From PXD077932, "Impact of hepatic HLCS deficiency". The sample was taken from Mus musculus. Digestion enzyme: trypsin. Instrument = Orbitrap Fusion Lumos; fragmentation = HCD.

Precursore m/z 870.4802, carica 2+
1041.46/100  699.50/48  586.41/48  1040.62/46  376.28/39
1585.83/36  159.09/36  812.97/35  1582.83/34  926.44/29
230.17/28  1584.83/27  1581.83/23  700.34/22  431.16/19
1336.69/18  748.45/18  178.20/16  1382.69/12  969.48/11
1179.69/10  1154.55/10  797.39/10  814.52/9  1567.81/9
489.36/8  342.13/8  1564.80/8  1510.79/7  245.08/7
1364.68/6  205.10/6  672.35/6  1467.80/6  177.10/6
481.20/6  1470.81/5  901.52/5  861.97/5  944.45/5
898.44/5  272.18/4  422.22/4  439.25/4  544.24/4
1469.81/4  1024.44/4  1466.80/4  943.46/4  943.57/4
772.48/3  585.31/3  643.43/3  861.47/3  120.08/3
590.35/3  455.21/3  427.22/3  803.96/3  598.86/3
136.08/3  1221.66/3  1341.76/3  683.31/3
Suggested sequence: DEWLRPEDLPIK[+229.1629]
Match probability: 99%
PTMs: a TMT 6/10/11-plex tag on K12
Elemental formula: C77[13C]4H127N18[15N]O23
Precursor mass error: +0.1 ppm
Cleavages seen: 11 of 11
Measured neutral mass: 1738.946 Da
Peaks accounted for:
1041.46/100(b8)  699.50/48(y4)  586.41/48(y3)  1040.62/46(y7)  376.28/39(y1)
1585.83/36(?)  159.09/36(immonium W)  812.97/35(y11++)  1582.83/34(?)  926.44/29(b7)
230.17/28(tag ion)  1584.83/27(?)  1581.83/23(?)  700.34/22(b5)  431.16/19(b3)
1336.69/18(a11)  748.45/18(y10++)  178.20/16(?)  1382.69/12(?)  969.48/11(?)
1179.69/10(y8-NH3)  1154.55/10(b9)  797.39/10(b6)  814.52/9(y5)  1567.81/9(?)
489.36/8(y2)  342.13/8(internal PED)  1564.80/8(?)  1510.79/7(?)  245.08/7(b2)
1364.68/6(b11)  205.10/6(?)  672.35/6(a5)  1467.80/6(?)  177.10/6(?)
481.20/6(?)  1470.81/5(?)  901.52/5(?)  861.97/5(precursor-NH3++)  944.45/5(?)
898.44/5(a7)  272.18/4(?)  422.22/4(?)  439.25/4(?)  544.24/4(b4)
1469.81/4(?)  1024.44/4(b8-NH3)  1466.80/4(?)  943.46/4(?)  943.57/4(y6)
772.48/3(?)  585.31/3(internal EWLR)  643.43/3(?)  861.47/3(precursor-H2O++)  120.08/3(?)
590.35/3(y8-NH3++)  455.21/3(b7-NH3++)  427.22/3(?)  803.96/3(y11-H2O++)  598.86/3(y8++)
136.08/3(?)  1221.66/3(?)  1341.76/3(?)  683.31/3(b5-NH3)